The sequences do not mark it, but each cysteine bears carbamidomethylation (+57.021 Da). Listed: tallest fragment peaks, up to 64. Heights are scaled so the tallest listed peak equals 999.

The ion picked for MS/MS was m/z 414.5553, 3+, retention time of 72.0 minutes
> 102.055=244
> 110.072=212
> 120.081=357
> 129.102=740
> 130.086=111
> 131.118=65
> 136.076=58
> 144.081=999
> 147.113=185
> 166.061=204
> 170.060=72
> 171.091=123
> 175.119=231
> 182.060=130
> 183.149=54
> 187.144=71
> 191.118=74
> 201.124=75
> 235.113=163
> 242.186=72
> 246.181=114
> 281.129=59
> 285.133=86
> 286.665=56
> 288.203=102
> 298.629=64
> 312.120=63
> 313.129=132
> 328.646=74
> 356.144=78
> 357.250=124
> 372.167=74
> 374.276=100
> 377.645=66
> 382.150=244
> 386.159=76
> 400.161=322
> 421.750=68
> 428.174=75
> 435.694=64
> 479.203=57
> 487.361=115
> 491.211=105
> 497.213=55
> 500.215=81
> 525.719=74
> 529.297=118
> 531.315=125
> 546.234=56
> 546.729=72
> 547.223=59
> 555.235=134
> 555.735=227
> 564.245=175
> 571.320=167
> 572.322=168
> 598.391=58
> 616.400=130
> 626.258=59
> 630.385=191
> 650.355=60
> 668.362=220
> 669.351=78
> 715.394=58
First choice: (+27.99)-HFSPEELKVK
Certainty: 80%
Alternatives: HFS(+27.99)PEELKVK (5%)
The site of the modification is ambiguous.
Protein's organism: Mus musculus
Observed mass: 1240.644 Da
Peak annotations (top candidate):
> 102.055=244 <immonium E>
> 110.072=212 <immonium H>
> 120.081=357 <immonium F>
> 129.102=740 <y1-H2O+>
> 130.086=111 <y1-NH3+>
> 131.118=65 <none>
> 136.076=58 <none>
> 144.081=999 <none>
> 147.113=185 <y1+>
> 166.061=204 <b1+>
> 170.060=72 <none>
> 171.091=123 <none>
> 175.119=231 <none>
> 182.060=130 <none>
> 183.149=54 <none>
> 187.144=71 <none>
> 191.118=74 <none>
> 201.124=75 <none>
> 235.113=163 <none>
> 242.186=72 <none>
> 246.181=114 <y2+>
> 281.129=59 <none>
> 285.133=86 <a2+>
> 286.665=56 <none>
> 288.203=102 <none>
> 298.629=64 <none>
> 312.120=63 <none>
> 313.129=132 <b2+>
> 328.646=74 <none>
> 356.144=78 <int PEE>
> 357.250=124 <y3-NH3+>
> 372.167=74 <a3+>
> 374.276=100 <y3+>
> 377.645=66 <none>
> 382.150=244 <b3-H2O+>
> 386.159=76 <none>
> 400.161=322 <b3+>
> 421.750=68 <y7++>
> 428.174=75 <none>
> 435.694=64 <none>
> 479.203=57 <b4-H2O+>
> 487.361=115 <y4+>
> 491.211=105 <none>
> 497.213=55 <b4+>
> 500.215=81 <none>
> 525.719=74 <none>
> 529.297=118 <none>
> 531.315=125 <none>
> 546.234=56 <none>
> 546.729=72 <none>
> 547.223=59 <none>
> 555.235=134 <none>
> 555.735=227 <none>
> 564.245=175 <none>
> 571.320=167 <none>
> 572.322=168 <none>
> 598.391=58 <y5-H2O+>
> 616.400=130 <y5+>
> 626.258=59 <b5+>
> 630.385=191 <none>
> 650.355=60 <none>
> 668.362=220 <none>
> 669.351=78 <none>
> 715.394=58 <none>

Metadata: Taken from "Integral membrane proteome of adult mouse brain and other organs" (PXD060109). Species: Mus musculus. The sample: genotype: wild type; material: heart; extract: integral membrane fraction (carbonate-extracted); time: adult. Protein cleavage by trypsin.